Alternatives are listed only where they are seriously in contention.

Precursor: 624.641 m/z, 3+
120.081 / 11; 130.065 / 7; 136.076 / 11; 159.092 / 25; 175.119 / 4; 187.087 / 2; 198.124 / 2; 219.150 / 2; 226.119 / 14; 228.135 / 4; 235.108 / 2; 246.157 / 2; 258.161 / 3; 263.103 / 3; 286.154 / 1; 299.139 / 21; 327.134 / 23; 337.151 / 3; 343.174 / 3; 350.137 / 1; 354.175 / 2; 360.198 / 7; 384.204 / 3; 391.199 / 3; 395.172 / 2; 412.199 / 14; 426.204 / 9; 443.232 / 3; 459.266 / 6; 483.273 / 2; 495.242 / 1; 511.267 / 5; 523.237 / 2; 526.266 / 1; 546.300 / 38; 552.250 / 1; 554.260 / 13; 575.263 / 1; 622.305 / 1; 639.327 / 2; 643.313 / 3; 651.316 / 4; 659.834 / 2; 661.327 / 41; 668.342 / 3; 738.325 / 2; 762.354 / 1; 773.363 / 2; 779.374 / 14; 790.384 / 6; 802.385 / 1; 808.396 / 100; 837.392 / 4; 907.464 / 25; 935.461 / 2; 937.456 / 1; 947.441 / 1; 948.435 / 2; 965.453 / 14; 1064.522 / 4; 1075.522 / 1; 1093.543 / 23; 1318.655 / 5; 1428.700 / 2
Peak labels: y1 175.119, y2 246.157, y3 360.198, y4 459.266, y5 546.300, y6 661.327, y7 808.396, y8 907.464, y9 1093.543, y11 1318.655, y11(2+) 659.834, b2 327.134, b3 426.204, b4 554.260, b5 651.316, b6 779.374, b7 965.453, b8 1064.522, y3-17 343.174, y6-18 643.313, y7-18 790.384, y12-18 1428.700, b6-17 762.354, b7-18 947.441, a2 299.139, a4 526.266, a7 937.456, internal QP-28 198.124, internal QP 226.119, internal VQ 228.135, internal FD-28 235.108, internal WV-28 258.161, internal FD 263.103, internal WV 286.154, internal FDS 350.137, internal QPQ 354.175, internal YVQ 391.199, internal PQW 412.199, internal PQWV 511.267, internal PQWVFD 773.363, Imm-F 120.081, Imm-Y 136.076, Imm-W 159.092
Peptide call: YYVQPQWVFDSVNAR, 99%
Modified residues: none
Molecular formula: C88H122N22O24
Theoretical neutral mass: 1870.9002 Da
Cleavages seen: 13 of 14
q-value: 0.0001
Observed mass: 1870.901 Da

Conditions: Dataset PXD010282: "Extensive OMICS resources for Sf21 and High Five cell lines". Species listed for the study: Spodoptera frugiperda and Trichoplusia ni. Proteolytic enzyme: trypsin. Fragment m/z values are singly charged equivalents where a charge could be assigned, and as recorded otherwise.